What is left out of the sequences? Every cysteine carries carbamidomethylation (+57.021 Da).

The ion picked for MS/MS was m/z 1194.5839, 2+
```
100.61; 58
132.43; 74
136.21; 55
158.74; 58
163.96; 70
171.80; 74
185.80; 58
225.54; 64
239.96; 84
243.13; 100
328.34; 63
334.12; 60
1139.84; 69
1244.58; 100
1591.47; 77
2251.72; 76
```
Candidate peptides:
1) LELAQFAELEAFSQFSSDLDK, low, 60%
Fragment assignments:
```
100.61; 58 unassigned
132.43; 74 unassigned
136.21; 55 unassigned
158.74; 58 unassigned
163.96; 70 unassigned
171.80; 74 unassigned
185.80; 58 unassigned
225.54; 64 unassigned
239.96; 84 unassigned
243.13; 100 b2
328.34; 63 unassigned
334.12; 60 unassigned
1139.84; 69 unassigned
1244.58; 100 y11
1591.47; 77 unassigned
2251.72; 76 unassigned
```

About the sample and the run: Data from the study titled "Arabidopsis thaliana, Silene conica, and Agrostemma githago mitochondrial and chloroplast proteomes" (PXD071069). Experimental condition: organism: Arabidopsis thaliana; strain: Col-0; material: purified chloroplasts from rosette leaves; time: about 9 weeks after sowing; medium: potting mix, short day (10 h light); extract: PreOmics iST lysis, S-trap tryptic digest. Protease for the digest: trypsin. Instrument = Q Exactive HF; fragmentation = HCD.